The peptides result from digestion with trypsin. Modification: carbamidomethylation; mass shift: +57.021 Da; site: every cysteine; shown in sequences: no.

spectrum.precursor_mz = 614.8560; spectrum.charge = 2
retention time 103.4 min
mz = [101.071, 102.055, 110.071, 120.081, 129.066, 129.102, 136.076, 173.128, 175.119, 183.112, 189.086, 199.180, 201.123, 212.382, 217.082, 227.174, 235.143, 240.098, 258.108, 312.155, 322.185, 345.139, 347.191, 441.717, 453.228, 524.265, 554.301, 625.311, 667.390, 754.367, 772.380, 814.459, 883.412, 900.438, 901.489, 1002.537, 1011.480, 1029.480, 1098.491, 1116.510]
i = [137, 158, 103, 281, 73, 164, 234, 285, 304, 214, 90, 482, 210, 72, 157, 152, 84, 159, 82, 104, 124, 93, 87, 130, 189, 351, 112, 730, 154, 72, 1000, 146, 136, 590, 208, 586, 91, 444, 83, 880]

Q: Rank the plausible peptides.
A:
1) LITSFLELHR: very strong

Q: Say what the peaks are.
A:
| m/z | ion |
|---|---|
| 102.055 | immonium E |
| 110.071 | immonium H |
| 120.081 | immonium F |
| 175.119 | y1+ |
| 199.180 | a2+ |
| 227.174 | b2+ |
| 554.301 | y4+ |
| 667.390 | y5+ |
| 814.459 | y6+ |
| 901.489 | y7+ |
| 1002.537 | y8+ |

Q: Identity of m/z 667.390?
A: m/z 667.390 represents y5+, namely the last 5 residues (LELHR), charge 1+.

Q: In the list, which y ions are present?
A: y1, y4, y5, y6, y7 and y8.

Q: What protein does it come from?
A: Cytochrome b-245 chaperone 1 (Cybc1, Q3TYS2), residues 156 to 165.

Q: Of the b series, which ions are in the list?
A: b2.